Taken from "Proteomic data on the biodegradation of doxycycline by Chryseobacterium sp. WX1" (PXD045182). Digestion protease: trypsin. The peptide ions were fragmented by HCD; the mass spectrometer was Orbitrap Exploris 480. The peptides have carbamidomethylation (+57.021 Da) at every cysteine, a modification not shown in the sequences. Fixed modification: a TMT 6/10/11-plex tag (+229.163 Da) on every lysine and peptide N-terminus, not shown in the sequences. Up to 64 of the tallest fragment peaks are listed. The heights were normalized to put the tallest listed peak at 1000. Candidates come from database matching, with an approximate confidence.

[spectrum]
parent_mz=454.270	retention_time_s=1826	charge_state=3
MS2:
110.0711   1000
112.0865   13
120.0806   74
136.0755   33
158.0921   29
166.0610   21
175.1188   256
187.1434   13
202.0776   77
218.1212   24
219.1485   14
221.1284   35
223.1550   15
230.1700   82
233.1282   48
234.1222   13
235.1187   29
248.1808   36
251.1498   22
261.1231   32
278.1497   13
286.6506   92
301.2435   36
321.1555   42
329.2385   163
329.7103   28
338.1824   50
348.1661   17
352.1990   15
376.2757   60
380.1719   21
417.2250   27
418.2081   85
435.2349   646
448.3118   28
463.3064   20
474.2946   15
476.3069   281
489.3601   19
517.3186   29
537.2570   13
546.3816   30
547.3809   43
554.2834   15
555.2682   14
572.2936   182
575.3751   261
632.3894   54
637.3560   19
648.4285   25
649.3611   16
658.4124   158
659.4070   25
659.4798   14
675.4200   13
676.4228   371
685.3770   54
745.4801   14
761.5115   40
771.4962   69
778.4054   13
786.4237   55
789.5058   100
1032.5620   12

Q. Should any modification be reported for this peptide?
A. No.

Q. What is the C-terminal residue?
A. The residue is arginine (R).

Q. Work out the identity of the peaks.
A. {"175.1188": "y_1 +R", "338.1824": "y_2 +Y", "435.2349": "y_3 +P", "218.1212": "y_3^2+", "572.2936": "y_4 +H", "286.6506": "y_4^2+", "685.3770": "y_5 +L", "786.4237": "y_6 +T", "1032.5620": "y_8 +FV", "329.2385": "b_1 +V", "476.3069": "b_2 +F", "575.3751": "b_3 +V", "676.4228": "b_4 +T", "789.5058": "b_5 +L", "158.0921": "y_1-17", "321.1555": "y_2-17", "417.2250": "y_3-18", "418.2081": "y_3-17", "554.2834": "y_4-18", "555.2682": "y_4-17", "658.4124": "b_4-18", "771.4962": "b_5-18", "301.2435": "a_1", "448.3118": "a_2", "547.3809": "a_3", "648.4285": "a_4", "761.5115": "a_5", "223.1550": "internal LH-28", "233.1282": "internal PY-28", "235.1187": "internal HP", "251.1498": "internal LH", "261.1231": "internal PY", "352.1990": "internal TLH", "110.0711": "imm(H)", "112.0865": "imm(R-17)", "120.0806": "imm(F)", "136.0755": "imm(Y)", "230.1700": "intact tag"}

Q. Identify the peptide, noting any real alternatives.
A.
- VFVTLHPYR (confidence 0.99)

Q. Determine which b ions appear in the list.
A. b1, b2, b3, b4 and b5.

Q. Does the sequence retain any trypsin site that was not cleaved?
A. No missed cleavages.

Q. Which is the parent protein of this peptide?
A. argininosuccinate synthase (argG, A0A411DKR4, Chryseobacterium indologenes), residues 336 to 344; it is shared, with other genes numbering 3.

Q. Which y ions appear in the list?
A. y1, y2, y3, y4, y5, y6 and y8.